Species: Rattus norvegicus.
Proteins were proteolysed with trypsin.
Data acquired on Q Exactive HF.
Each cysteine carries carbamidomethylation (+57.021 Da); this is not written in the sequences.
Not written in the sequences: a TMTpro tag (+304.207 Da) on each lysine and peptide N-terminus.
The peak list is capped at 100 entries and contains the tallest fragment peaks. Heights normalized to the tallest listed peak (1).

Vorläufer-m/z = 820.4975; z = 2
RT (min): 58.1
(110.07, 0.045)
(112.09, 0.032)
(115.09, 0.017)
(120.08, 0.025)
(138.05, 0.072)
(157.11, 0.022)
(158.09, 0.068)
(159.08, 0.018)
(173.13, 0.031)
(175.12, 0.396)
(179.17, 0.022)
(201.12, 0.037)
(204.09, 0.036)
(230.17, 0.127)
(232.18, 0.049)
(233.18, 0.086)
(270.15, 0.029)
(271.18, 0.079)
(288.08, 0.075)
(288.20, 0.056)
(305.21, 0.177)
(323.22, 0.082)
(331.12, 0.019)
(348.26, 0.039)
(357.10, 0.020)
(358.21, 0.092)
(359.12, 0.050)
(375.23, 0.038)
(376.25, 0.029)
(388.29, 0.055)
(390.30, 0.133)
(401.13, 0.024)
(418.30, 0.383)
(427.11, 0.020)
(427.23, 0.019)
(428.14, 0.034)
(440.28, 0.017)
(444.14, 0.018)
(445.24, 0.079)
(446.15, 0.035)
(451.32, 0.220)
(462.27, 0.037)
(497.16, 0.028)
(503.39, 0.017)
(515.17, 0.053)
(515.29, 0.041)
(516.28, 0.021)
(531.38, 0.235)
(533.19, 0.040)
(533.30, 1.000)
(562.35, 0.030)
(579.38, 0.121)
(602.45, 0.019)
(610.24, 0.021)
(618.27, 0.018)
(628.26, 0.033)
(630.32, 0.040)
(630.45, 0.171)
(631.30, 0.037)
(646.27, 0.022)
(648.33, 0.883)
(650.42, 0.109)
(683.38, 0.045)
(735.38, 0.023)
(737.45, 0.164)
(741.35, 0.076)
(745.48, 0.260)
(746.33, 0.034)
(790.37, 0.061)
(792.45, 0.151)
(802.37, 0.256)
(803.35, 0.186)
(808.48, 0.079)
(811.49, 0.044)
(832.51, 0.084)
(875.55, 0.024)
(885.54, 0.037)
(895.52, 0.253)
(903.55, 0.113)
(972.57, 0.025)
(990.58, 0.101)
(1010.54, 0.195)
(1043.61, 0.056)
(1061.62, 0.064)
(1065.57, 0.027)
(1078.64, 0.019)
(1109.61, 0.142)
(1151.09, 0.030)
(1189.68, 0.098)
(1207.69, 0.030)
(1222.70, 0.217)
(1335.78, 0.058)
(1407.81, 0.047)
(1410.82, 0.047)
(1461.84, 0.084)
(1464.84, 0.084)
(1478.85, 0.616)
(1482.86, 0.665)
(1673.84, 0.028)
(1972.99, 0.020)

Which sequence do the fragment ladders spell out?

Precursor: m/z 820.4975; charge: 2+; neutral mass: 1638.980 Da.

y ions read from the C-terminal end; the starting point is water plus a proton (19.018):
y1 451.32: +432.30 = K(+304.21)
y2 579.38: +128.06 = Q
y3 650.42: +71.04 = A
y4 737.45: +87.03 = S
y5 808.48: +71.03 = A
y6 895.52: +87.04 = S
y7 1010.54: +115.02 = possibly D
y8 1109.61: +99.07 = V
y9 1222.70: +113.09 = L/I
Last y -> MH+ (whole peptide): 417.29 = L/I with the terminal +304.21

Starting from a proton (1.007), the b series reads from the N-terminus:
b1 418.30: +417.29 = L/I with the terminal +304.21
b2 531.38: +113.08 = L/I
b3 630.45: +99.07 = V
b4 745.48: +115.03 = possibly D
b5 832.51: +87.03 = S
b6 903.55: +71.04 = A
b7 990.58: +87.03 = S
b8 1061.62: +71.04 = A
b9 1189.68: +128.06 = Q
Remaining mass between the last b ion and MH+ - H2O: 432.30 = K(+304.21)

Sequence with mass gaps: LLV[115.03 Da]SASAQK. Any L could be I.

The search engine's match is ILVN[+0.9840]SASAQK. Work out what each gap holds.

115.03 Da is N[+0.9840], whose residues add up to 115.027.
Its calculated mass is 1638.980 Da, and the precursor gives 1638.980.

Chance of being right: 99%
Interpreted peaks:
| m/z | ion |
|---|---|
| 451.32 | y1+ |
| 579.38 | y2+ |
| 650.42 | y3+ |
| 737.45 | y4+ |
| 808.48 | y5+ |
| 895.52 | y6+ |
| 1010.54 | y7+ |
| 1109.61 | y8+ |
| 1222.70 | y9+ |
| 418.30 | b1+ |
| 531.38 | b2+ |
| 630.45 | b3+ |
| 745.48 | b4+ |
| 832.51 | b5+ |
| 903.55 | b6+ |
| 990.58 | b7+ |
| 1061.62 | b8+ |
| 1189.68 | b9+ |
| 562.35 | y2-NH3+ |
| 885.54 | b6-H2O+ |
| 972.57 | b7-H2O+ |
| 1043.61 | b8-H2O+ |
| 390.30 | a1+ |
| 503.39 | a2+ |
| 602.45 | a3+ |
| 875.55 | a6+ |
| 811.49 | prec-H2O++ |
| 305.21 | whole tag |